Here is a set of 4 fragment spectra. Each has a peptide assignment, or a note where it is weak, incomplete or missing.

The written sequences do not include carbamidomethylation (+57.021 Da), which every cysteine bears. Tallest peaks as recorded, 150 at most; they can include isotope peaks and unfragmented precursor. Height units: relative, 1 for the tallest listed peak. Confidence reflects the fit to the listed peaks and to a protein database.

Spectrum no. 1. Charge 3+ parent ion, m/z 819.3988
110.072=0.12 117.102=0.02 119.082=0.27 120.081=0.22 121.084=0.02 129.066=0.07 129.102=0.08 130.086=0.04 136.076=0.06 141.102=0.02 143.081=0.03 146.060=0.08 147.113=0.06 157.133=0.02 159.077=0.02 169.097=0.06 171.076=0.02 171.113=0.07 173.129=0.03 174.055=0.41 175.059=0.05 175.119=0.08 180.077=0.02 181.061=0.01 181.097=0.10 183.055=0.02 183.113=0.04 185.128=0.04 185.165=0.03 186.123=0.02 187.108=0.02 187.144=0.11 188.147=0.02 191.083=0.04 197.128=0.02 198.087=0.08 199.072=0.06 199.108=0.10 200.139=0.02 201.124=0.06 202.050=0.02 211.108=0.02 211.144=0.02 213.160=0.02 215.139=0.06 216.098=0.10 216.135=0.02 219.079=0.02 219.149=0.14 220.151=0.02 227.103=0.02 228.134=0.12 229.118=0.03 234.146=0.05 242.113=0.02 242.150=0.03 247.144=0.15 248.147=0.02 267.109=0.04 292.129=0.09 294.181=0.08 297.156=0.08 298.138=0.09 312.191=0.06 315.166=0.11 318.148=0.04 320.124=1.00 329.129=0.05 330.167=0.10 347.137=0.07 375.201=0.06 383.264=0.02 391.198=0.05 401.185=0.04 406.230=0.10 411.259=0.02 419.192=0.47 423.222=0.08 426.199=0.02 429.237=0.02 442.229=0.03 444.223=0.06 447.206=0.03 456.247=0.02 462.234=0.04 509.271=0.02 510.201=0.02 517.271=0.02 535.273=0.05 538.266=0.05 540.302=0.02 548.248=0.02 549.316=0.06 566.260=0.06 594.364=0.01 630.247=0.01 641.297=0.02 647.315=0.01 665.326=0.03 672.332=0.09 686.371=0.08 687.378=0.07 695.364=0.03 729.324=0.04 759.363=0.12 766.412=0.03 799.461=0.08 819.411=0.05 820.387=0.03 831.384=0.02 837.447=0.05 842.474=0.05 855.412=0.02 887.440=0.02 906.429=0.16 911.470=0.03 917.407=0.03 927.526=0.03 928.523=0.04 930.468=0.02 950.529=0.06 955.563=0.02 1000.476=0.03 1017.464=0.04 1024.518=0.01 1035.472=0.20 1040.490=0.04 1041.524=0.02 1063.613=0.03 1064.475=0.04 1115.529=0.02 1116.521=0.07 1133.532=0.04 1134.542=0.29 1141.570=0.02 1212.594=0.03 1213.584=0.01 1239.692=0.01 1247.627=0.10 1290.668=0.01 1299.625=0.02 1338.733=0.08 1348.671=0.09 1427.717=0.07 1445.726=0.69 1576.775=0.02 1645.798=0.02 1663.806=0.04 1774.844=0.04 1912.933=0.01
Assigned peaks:
immonium H	110.072
immonium F	120.081
immonium F iso1	121.084
y1-H2O	129.102
y1-NH3	130.086
y1	147.113
int AS	159.077
int PT-CO	171.113
int PT-H2O	181.097
int IV-CO	185.165
int TI-CO	187.144
int TI-CO iso1	188.147
int SM-CO	191.083
int TI-H2O	197.128
int QS-H2O	198.087
int PT	199.108
int VQ-CO	200.139
int VE-CO	201.124
int VE-H2O	211.108
int IV	213.160
int TI	215.139
int QS	216.098
y2-H2O	216.135
int SM	219.079
int VF-CO	219.149
int VF-CO iso1	220.151
int VQ	228.134
int VE	229.118
y2	234.146
int VF	247.144
int VF iso1	248.147
int HE	267.109
a2	292.129
int PTI-H2O	294.181
int VQS-H2O	297.156
int PTI	312.191
int VQS	315.166
b2	320.124
int QSM-H2O	329.129
int QSM	347.137
int FVQ	375.201
a3	391.198
b3-H2O	401.185
y4	406.230
int PTIV	411.259
b3	419.192
int FVQS	462.234
y5	535.273
a4	538.266
int PTIVE	540.302
b4-H2O	548.248
b4	566.260
b5-H2O	647.315
b5	665.326
y6	672.332
y7	759.363
y8	906.429
y9-H2O	1017.464
y9	1035.472
y10	1134.542
y11	1247.627
y12	1348.671
y13-H2O	1427.717
y13	1445.726
y14	1576.775
y15-H2O	1645.798
y15	1663.806
y16-NH3	1774.844
Call: TW[Dioxidation]VFVQSMPTIVEFSHETASK
Assignment confidence: fairly confident
Not ruled out: none

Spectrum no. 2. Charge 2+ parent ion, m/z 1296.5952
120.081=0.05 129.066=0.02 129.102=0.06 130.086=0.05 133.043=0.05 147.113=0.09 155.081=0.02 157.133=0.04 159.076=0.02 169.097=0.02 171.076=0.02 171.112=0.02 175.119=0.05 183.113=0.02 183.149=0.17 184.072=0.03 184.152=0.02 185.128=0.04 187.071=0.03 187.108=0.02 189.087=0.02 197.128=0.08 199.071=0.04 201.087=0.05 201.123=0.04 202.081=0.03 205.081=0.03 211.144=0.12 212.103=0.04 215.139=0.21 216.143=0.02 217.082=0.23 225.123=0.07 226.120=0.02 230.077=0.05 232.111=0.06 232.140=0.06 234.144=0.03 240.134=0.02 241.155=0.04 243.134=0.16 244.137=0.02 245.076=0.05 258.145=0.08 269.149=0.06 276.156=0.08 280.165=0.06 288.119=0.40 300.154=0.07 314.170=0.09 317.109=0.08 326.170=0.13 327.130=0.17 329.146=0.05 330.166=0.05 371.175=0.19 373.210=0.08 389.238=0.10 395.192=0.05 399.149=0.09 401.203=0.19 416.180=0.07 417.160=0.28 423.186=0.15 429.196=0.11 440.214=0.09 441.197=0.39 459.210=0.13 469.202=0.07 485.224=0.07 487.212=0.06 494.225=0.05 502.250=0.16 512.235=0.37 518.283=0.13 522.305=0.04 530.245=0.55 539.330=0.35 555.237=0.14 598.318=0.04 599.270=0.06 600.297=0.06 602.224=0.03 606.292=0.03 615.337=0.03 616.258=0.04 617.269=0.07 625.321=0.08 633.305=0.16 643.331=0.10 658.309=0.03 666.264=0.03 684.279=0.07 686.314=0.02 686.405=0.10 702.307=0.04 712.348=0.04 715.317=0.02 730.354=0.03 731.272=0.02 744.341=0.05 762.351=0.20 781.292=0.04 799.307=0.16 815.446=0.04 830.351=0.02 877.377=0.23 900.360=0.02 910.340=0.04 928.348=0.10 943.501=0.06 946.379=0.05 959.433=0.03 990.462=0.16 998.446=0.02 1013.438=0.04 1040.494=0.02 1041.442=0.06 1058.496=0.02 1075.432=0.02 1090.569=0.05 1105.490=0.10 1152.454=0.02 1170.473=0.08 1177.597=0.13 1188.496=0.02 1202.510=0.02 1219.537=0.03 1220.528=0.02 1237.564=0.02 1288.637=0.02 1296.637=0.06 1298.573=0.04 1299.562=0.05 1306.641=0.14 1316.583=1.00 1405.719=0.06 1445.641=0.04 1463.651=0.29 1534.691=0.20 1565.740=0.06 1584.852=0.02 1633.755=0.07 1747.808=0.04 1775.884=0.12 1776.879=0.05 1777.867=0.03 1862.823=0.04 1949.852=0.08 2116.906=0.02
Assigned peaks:
immonium F	120.081
y1-H2O	129.102
y1-NH3	130.086
y1	147.113
int AI-CO	157.133
int DA-CO	159.076
int VA	171.112
int IS-H2O	183.113
int AI	185.128
int DA	187.071
int TD-CO	189.087
int TD-H2O	199.071
int IS	201.123
int N[Deamidated]N-CO	202.081
int PN	212.103
a2	215.139
a2 iso1	216.143
int TD	217.082
b2-H2O	225.123
int N[Deamidated]N	230.077
b2	243.134
b2 iso1	244.137
int DE	245.076
y2-H2O	258.145
y2	276.156
int TDA	288.119
int DAI	300.154
int SN[Deamidated]N	317.109
b3-H2O	326.170
int PND	327.130
int N[Deamidated]NV	329.146
int ITD	330.166
y3	389.238
int ITDA	401.203
int SN[Deamidated]NV	416.180
int PNDI	440.214
b4-H2O	441.197
b4	459.210
a5	502.250
b5-H2O	512.235
y4	518.283
b5	530.245
int PNDID	555.237
a6	615.337
b6-H2O	625.321
y5	633.305
b6	643.331
int PNDIDE	684.279
b7-H2O	712.348
b7	730.354
y6-H2O	744.341
y6	762.351
y7	877.377
b9	959.433
y8	990.462
b10-H2O	1040.494
b10	1058.496
y9	1105.490
y10-NH3	1202.510
y10	1219.537
y11-H2O	1298.573
y11-NH3	1299.562
y11	1316.583
y12-H2O	1445.641
y12	1463.651
y13	1534.691
y14	1633.755
y15	1747.808
y16	1862.823
y17	1949.852
Call: EITDAISN[Deamidated]NVAFPNDIDEDELEK
Assignment confidence: leaning
Not ruled out: EITDAISNN[Deamidated]VAFPNDIDEDELEK - doubtful
The peaks do not settle the modification site.

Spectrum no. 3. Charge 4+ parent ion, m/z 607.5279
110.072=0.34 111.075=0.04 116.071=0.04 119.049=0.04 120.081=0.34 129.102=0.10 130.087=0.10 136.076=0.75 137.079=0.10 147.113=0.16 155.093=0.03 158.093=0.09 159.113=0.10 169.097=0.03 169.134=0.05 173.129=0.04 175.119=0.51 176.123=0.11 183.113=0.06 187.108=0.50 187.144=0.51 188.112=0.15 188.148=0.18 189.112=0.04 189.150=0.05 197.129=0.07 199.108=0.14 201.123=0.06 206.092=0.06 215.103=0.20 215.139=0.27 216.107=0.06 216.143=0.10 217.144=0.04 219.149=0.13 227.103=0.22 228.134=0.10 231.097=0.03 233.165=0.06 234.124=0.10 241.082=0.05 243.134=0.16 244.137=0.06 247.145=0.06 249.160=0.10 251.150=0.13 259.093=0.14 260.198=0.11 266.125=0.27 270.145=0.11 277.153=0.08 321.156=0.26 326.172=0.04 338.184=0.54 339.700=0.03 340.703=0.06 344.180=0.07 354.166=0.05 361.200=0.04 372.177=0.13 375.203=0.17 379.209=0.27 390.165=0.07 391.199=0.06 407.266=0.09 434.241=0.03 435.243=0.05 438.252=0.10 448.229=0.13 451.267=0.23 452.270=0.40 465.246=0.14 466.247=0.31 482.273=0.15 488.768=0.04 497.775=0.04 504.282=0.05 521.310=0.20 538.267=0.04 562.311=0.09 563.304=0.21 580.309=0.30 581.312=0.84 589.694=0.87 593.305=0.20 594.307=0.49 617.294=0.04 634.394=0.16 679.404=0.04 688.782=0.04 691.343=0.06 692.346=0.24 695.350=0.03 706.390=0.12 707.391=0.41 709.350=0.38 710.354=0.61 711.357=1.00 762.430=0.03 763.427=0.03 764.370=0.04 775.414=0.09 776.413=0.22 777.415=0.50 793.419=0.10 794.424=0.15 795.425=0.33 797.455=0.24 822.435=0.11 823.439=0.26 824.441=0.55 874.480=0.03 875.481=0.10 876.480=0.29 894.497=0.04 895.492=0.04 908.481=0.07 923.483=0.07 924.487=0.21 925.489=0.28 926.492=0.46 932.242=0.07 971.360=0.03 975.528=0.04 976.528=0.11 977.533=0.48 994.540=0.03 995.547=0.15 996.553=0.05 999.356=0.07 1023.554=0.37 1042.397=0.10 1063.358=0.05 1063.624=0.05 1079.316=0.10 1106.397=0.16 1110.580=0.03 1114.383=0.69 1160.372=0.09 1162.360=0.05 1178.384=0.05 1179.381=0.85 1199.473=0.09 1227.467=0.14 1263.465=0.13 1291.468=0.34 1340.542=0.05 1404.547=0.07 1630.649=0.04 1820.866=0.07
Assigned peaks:
immonium F	120.081
y1-H2O	129.102
y1-NH3	130.087
immonium Y	136.076
immonium Y iso1	137.079
y1	147.113
a2	219.149
b2	247.145
y2	260.198
y3	407.266
y4-NH3	504.282
y4	521.310
y5	634.394
y6	797.455
y7	926.492
b8-CH4SO	999.356
y8	1023.554
b8	1063.358
b9-CH4SO	1114.383
b9-H2O	1160.372
b9	1178.384
b10-CH4SO	1227.467
a10	1263.465
b10	1291.468
b11	1404.547
b13	1630.649
Call: VFIM[Oxidation]DNCEDLIPEYLNFIK and a calcium ion in place of two protons (+37.947 Da), position not fixed by the fragments
Assignment confidence: leaning
Not ruled out: none

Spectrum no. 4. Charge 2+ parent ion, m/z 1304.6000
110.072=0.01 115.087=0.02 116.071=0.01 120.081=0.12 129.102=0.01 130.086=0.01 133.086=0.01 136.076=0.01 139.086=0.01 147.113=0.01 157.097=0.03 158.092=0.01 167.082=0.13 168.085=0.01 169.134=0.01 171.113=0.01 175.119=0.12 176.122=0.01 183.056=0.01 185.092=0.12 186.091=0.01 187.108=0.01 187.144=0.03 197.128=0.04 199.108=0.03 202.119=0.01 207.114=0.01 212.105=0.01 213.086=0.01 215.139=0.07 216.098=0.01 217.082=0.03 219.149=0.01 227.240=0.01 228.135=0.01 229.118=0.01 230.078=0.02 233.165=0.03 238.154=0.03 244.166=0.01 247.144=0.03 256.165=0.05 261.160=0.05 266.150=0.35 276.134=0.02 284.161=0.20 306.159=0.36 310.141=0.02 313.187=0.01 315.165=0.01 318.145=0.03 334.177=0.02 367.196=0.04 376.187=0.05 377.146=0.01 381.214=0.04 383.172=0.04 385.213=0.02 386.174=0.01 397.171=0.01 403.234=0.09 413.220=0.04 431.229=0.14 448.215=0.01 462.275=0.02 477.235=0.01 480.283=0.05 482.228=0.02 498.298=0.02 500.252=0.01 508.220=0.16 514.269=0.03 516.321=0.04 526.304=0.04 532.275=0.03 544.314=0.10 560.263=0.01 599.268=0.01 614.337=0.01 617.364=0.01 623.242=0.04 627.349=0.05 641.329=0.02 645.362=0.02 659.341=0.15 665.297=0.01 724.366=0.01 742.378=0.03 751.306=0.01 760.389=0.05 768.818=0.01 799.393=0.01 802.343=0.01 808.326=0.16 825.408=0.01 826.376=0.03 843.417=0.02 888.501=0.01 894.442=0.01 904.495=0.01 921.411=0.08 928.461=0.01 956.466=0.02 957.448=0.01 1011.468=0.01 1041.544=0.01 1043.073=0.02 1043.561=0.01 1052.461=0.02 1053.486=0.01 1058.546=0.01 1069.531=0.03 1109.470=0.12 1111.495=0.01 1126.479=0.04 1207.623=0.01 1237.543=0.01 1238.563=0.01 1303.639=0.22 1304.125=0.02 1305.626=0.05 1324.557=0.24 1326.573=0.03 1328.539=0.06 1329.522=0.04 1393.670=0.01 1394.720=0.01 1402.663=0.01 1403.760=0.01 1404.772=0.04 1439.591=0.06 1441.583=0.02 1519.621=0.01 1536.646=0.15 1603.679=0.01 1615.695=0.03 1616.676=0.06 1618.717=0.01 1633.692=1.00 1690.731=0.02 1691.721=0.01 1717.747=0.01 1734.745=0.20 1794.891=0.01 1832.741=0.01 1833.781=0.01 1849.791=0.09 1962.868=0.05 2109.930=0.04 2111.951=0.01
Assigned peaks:
immonium F	120.081
int PS-CO	157.097
y1-NH3	158.092
int PS-H2O	167.082
int PS-H2O iso1	168.085
int LG	171.113
y1	175.119
y1 iso1	176.122
int PS	185.092
int SV	187.108
a2	187.144
b2-H2O	197.128
int TP	199.108
int PD	213.086
b2	215.139
int SQ	216.098
int DT	217.082
int VF-CO	219.149
int LD	229.118
int FL-CO	233.165
int VF	247.144
int FL	261.160
int PSV-H2O	266.150
int PSV	284.161
y2	306.159
int PPD	310.141
int SVF	334.177
int FLD	376.187
b4-H2O	381.214
int PPDS	397.171
int PSVF	431.229
int FLDT	477.235
b5-H2O	480.283
b5	498.298
y4	508.220
int PSVFL	544.314
a6	617.364
y5	623.242
b6-H2O	627.349
b6	645.362
int PSVFLD	659.341
y6	751.306
y14++	768.818
y7	808.326
y8	921.411
y9	1052.461
y10	1109.470
y11	1237.543
y23-H2O++	1238.563
y12	1324.557
y13	1439.591
y14-NH3	1519.621
y14	1536.646
y15-H2O	1615.695
y15-NH3	1616.676
y15	1633.692
y16	1734.745
y17-NH3	1832.741
y17	1849.791
y18	1962.868
y19	2109.930
Call: ITPSVFLDTPPDSQGMLGQDSDMR with an M+1 precursor
Assignment confidence: fairly confident
Not ruled out: none

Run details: The study covers Spodoptera frugiperda and Trichoplusia ni. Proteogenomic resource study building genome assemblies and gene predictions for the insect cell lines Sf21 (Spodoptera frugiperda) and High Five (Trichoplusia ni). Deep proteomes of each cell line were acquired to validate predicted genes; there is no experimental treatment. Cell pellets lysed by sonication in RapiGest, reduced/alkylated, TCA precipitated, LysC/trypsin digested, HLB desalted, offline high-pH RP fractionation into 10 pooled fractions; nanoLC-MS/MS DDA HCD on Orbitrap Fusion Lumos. The protease used was trypsin. Charge deconvolution was applied to those fragments whose charge was readable.